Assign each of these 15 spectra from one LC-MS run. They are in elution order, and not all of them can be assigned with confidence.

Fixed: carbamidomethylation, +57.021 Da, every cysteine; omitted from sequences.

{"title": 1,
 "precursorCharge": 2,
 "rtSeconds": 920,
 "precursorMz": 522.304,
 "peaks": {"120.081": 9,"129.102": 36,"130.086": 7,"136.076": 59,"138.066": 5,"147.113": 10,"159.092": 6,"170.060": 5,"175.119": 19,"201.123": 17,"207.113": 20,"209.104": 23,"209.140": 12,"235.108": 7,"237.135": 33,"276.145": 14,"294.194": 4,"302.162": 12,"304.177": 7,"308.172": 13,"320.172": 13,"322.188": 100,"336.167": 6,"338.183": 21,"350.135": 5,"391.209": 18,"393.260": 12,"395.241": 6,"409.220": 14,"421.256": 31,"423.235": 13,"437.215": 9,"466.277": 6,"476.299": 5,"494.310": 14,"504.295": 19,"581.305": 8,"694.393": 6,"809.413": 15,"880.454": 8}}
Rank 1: not identified

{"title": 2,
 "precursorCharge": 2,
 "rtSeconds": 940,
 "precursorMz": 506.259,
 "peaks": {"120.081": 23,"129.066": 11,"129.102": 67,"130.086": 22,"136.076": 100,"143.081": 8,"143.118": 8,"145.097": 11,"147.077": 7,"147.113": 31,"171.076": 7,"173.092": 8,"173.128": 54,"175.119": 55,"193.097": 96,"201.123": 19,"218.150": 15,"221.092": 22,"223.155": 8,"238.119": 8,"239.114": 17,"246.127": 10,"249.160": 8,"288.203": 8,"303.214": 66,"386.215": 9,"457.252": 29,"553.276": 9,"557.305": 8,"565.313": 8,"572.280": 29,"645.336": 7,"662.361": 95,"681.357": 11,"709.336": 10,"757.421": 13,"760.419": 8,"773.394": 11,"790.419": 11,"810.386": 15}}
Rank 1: unidentified

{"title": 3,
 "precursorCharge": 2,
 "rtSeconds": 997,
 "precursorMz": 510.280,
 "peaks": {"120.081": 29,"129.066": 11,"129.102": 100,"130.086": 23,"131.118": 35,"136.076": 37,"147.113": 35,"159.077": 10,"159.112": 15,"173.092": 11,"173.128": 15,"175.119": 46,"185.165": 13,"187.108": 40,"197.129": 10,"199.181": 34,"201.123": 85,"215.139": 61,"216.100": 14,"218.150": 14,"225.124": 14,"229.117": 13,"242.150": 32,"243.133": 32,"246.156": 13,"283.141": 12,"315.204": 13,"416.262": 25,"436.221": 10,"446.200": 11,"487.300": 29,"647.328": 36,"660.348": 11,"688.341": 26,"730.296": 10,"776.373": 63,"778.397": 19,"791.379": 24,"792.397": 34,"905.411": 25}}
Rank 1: QINAFVEAK
Estimated confidence: 55%
Also possible: something else (prob. 45%)
Fragment assignments: 129.102 is y1-H2O+; 201.123 is y2-NH3+; 647.328 is y6-NH3+; 147.113 is y1+; 242.150 is b2+; 120.081 is imm F; 130.086 is y1-NH3+; 778.397 is y7+; 218.150 is y2+; 225.124 is b2-NH3+

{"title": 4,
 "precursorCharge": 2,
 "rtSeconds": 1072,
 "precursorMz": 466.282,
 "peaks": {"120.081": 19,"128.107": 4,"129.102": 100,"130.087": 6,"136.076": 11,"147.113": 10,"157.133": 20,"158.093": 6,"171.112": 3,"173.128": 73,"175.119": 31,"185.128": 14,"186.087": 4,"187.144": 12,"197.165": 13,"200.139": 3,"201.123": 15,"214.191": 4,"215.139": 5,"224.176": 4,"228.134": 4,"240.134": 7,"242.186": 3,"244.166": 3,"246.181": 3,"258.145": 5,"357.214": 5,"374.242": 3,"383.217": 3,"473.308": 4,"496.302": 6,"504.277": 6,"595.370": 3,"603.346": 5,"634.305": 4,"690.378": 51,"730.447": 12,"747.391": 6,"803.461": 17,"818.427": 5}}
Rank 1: KLSAKEQK
Estimated confidence: 80%
Also possible: something else (prob. 20%)
Fragment assignments: 129.102 is y1-H2O+; 690.378 is y6+; 803.461 is y7+; 147.113 is y1+; 130.087 is y1-NH3+; 603.346 is y5+; 258.145 is y2-NH3+; 214.191 is a2+; 224.176 is b2-H2O+; 242.186 is b2+

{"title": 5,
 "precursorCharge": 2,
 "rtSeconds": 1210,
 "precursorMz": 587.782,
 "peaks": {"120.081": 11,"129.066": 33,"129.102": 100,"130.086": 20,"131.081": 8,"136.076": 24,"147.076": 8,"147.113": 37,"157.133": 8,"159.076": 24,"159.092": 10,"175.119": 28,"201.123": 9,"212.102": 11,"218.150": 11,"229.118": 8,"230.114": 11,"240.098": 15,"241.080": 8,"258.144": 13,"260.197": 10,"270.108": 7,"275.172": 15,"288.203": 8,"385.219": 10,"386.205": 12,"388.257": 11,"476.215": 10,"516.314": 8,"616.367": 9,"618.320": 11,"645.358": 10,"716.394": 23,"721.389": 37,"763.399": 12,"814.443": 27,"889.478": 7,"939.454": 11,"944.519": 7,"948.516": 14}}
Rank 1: MNDPVESNLR
Estimated confidence: 70%
Also possible: QCRCGKHTK (prob. 5%); something else (prob. 25%)
Another sequence also explains some of the peaks.
Fragment assignments, taking the likeliest candidate: 175.119 is y1+; 814.443 is y7+; 618.320 is y5+; 385.219 is y3-NH3+; 288.203 is y2+

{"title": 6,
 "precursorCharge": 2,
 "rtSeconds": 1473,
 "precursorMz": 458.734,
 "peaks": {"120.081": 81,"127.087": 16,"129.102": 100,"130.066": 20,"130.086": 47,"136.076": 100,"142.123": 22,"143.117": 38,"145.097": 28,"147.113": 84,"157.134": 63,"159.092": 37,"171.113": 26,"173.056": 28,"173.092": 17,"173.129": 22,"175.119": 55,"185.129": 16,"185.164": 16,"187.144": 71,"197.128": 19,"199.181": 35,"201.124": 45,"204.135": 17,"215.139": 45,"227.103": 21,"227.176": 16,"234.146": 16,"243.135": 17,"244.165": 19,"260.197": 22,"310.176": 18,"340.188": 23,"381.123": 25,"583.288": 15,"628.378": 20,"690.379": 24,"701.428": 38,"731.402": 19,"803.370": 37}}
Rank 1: unidentified

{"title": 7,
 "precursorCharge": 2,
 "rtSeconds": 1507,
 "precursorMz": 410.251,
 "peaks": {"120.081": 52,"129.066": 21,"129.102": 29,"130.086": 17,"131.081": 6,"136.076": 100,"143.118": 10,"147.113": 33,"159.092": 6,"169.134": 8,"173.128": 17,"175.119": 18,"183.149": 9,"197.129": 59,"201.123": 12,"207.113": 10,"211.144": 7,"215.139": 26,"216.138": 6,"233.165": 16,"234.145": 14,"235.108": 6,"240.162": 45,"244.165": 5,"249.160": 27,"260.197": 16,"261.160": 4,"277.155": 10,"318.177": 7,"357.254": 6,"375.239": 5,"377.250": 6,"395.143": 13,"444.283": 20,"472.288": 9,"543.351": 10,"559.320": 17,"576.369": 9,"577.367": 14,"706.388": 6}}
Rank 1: no peptide assigned

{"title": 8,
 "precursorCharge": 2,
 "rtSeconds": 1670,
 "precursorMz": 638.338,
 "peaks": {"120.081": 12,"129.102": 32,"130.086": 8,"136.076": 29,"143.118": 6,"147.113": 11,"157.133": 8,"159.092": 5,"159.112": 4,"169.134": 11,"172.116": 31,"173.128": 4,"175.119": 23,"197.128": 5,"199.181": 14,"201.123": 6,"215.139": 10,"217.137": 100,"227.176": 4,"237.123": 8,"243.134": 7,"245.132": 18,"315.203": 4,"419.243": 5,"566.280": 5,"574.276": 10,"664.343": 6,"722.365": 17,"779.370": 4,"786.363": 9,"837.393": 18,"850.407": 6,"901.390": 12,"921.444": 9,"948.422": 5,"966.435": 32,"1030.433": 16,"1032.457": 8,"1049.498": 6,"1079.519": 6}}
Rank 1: not identified

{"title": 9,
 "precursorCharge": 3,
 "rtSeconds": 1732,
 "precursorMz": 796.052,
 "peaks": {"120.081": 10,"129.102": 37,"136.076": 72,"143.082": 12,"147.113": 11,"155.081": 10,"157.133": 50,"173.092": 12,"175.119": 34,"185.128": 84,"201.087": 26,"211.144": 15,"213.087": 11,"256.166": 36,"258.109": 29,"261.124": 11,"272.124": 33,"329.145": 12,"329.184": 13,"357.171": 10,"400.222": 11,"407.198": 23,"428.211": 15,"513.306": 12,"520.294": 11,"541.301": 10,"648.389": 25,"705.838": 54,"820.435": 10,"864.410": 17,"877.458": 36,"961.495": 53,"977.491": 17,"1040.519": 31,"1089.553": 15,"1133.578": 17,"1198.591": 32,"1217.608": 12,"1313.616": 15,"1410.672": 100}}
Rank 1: no peptide assigned

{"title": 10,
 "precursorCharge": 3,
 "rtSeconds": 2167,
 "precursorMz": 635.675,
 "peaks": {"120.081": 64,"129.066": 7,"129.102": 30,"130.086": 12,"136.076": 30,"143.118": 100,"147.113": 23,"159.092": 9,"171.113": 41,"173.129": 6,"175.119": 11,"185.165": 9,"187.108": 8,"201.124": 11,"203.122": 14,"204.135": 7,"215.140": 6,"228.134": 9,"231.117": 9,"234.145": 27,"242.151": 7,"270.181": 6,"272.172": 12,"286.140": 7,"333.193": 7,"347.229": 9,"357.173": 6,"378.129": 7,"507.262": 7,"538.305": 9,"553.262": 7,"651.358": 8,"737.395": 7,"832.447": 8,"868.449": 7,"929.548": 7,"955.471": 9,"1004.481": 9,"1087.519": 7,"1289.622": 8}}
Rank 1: none found

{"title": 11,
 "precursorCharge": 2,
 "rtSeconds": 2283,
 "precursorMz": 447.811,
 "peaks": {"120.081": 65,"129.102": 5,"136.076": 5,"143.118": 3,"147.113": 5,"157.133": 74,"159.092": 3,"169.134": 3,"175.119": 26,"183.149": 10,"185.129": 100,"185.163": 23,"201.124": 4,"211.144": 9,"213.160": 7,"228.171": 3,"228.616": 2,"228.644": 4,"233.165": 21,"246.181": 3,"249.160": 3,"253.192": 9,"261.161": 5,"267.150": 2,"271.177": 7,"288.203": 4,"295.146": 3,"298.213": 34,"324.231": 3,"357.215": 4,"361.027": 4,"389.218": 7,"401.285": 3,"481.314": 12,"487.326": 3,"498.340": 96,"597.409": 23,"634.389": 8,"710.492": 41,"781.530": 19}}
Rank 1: no confident match

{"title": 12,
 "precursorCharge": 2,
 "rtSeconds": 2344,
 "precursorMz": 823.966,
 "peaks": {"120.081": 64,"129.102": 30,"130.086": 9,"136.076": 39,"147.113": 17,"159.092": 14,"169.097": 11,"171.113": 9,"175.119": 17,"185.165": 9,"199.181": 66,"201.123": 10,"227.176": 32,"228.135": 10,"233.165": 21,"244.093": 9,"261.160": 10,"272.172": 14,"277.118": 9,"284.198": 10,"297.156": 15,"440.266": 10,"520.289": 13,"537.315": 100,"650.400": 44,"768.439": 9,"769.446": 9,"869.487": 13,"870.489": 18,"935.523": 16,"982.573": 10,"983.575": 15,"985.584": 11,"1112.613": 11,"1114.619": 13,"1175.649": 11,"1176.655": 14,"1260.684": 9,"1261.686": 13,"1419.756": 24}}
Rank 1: none found

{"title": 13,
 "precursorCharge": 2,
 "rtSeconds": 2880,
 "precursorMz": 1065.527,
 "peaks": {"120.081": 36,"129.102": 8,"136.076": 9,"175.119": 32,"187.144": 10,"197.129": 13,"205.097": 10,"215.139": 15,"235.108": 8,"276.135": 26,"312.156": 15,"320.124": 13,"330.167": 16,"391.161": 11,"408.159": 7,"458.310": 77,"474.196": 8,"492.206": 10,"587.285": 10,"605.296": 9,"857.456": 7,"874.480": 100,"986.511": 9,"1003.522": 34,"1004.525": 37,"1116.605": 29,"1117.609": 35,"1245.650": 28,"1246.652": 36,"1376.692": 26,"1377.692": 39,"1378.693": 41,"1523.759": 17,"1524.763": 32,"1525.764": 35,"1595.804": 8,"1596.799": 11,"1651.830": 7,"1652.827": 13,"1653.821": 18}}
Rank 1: unassigned

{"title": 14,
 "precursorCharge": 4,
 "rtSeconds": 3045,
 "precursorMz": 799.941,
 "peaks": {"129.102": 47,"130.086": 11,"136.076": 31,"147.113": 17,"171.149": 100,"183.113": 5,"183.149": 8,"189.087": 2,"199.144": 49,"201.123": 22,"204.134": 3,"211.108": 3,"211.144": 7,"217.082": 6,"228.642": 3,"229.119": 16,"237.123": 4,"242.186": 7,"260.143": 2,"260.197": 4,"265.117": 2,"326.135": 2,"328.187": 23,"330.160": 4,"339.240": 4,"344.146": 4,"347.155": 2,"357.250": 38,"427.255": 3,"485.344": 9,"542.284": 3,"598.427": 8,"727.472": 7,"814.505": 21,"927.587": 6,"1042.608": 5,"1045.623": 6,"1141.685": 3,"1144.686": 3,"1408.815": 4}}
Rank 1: unidentified

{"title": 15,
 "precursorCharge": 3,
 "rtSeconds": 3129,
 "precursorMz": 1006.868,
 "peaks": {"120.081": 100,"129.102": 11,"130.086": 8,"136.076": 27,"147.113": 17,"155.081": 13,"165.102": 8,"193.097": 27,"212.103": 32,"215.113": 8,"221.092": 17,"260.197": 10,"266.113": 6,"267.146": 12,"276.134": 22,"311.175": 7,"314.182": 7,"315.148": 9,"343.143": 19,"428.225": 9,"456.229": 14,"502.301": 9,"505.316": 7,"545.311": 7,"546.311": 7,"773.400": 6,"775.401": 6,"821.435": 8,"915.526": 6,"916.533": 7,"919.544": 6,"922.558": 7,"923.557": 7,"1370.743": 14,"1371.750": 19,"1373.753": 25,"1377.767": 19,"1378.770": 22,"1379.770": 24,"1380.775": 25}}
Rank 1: not identified

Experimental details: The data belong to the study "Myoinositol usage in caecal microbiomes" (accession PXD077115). Sampled organism(s): Gallus gallus. Culture cell pellets washed in PBS, lysed in SDS buffer, SDS-PAGE with in-gel trypsin digestion, C18 stage-tip cleanup; label-free LC-MS/MS on Orbitrap; protein-SIP analysis with Sipros4. Sample conditions: material: enrichment culture cell pellet from caecal digesta; treatment: 13C-labelled myo-inositol, 1 mM; dose: 1 mM; time: 8 hour incubation; medium: anaerobic minimal medium, 39 °C. Enzymatic digestion was performed using trypsin. Fragmentation: HCD; instrument: Q Exactive HF.